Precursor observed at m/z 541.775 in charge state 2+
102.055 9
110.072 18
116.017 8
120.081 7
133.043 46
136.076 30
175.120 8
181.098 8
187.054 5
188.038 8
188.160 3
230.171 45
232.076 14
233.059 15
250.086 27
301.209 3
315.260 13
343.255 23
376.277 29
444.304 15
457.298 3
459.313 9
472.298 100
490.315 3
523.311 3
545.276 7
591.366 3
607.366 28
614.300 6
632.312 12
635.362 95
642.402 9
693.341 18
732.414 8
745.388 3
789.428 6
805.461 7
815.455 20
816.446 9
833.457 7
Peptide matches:
#1 (tmt)-LEYPTC(cam)A | 95%
Chemical formula: C45[13C]4H76N9[15N]O15S | Bonds covered: 5 of 6 | Precursor neutral mass: 1081.535 Da | Order not fixed by the main ion series: C6-A7
Annotated peaks: 250.09 [y2], 343.26 [b1], 472.30 [b2], 635.36 [b3], 732.41 [b4], 833.46 [b5], 232.08 [y2-H2O], 815.46 [b5-H2O], 315.26 [a1], 444.30 [a2], 607.37 [a3], 102.06 [imm E], 133.04 [imm C(cam)], 136.08 [imm Y], 230.17 [tag ion]

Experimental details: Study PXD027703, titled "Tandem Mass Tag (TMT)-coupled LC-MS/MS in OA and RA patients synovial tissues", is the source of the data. Origin (species): Homo sapiens. Sample conditions: run type: fraction series; material: synovial tissue; mixed groups: rheumatoid arthritis pools and osteoarthritis pools; extract: high pH reversed-phase peptide fraction. Digested with trypsin. The measurements used Q Exactive as the mass spectrometer and HCD for fragmentation.